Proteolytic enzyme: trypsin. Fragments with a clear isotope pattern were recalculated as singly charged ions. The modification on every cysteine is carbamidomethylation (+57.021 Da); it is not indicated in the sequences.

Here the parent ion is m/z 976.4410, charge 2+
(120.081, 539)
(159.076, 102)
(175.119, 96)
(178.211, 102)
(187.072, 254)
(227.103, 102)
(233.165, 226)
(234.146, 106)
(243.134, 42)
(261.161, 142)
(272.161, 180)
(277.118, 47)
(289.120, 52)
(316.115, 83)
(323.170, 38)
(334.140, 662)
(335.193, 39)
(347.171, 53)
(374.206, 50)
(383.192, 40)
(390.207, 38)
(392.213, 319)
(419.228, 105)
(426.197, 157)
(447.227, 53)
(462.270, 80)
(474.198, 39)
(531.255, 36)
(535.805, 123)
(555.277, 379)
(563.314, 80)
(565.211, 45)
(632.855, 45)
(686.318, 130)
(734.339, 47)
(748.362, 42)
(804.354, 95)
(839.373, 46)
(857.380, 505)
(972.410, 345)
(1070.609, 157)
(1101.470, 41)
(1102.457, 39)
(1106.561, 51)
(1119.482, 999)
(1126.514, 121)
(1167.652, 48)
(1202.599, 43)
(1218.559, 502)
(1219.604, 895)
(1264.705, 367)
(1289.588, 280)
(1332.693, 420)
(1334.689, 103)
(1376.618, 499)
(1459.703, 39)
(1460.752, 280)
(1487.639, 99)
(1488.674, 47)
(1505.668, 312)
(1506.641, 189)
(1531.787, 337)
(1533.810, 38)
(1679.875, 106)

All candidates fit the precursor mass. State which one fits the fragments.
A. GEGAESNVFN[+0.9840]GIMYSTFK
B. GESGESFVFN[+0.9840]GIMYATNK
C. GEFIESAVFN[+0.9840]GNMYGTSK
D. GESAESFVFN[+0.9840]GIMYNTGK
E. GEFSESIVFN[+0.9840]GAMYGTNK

GEFIESAVFN[+0.9840]GNMYGTSK, candidate C. Series b and y, matched ions: 2 for A, 2 for B, 16 for C, 2 for D and 4 for E.

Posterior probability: 99%
Marked peaks: 120.081 imm F, 159.076 a2, 187.072 b2, 233.165 int FI-CO, 234.146 y2, 243.134 int IE, 261.161 int FI, 277.118 int EF, 334.140 b3, 335.193 y3, 374.206 y4-H2O, 390.207 int EFI, 392.213 y4, 419.228 a4, 447.227 b4, 555.277 y5, 686.318 y6, 734.339 b7, 839.373 y8-H2O, 857.380 y8, 972.410 y9, 1101.470 y10-H2O, 1102.457 y10-NH3, 1119.482 y10, 1218.559 y11, 1289.588 y12, 1376.618 y13, 1487.639 y14-H2O, 1505.668 y14